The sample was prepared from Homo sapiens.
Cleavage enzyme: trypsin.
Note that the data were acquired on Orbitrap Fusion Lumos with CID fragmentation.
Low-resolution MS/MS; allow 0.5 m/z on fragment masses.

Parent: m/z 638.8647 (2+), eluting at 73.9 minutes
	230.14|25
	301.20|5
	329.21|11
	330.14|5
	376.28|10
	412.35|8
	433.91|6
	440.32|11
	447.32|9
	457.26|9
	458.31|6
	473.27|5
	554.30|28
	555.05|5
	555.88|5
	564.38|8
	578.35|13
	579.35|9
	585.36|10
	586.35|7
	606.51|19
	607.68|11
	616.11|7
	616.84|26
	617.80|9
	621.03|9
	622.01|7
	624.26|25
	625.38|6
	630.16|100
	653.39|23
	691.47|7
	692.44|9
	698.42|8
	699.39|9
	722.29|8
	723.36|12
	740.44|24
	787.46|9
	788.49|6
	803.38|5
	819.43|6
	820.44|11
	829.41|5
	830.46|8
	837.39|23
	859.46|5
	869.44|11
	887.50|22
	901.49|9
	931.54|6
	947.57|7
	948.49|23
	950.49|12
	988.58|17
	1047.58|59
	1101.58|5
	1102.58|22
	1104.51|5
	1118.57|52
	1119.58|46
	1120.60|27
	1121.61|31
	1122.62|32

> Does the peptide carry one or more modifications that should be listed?
Yes. Modification list: a TMT 6/10/11-plex tag on the N-terminus.

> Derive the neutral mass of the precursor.
Computed: 1275.715 Da. Method: (m/z − 1.00728) × 2.

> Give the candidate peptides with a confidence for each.
(+229.16)-PLNVSFTNR
Confidence in the match: 99%

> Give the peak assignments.
412.35 → a2
440.32 → b2
554.30 → b3
624.26 → y5
630.16 → parent-H2O²⁺
653.39 → b4
723.36 → y6
740.44 → b5
819.43 → y7-H2O
837.39 → y7
859.46 → a6
869.44 → b6-H2O
887.50 → b6
950.49 → y8
988.58 → b7
1102.58 → b8

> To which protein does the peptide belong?
Myc proto-oncogene protein (MYC, P01106), residues 17 to 25.

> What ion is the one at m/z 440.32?
The peak at m/z 440.32 belongs to b2, i.e. the first 2 residues (PL), charge 1+.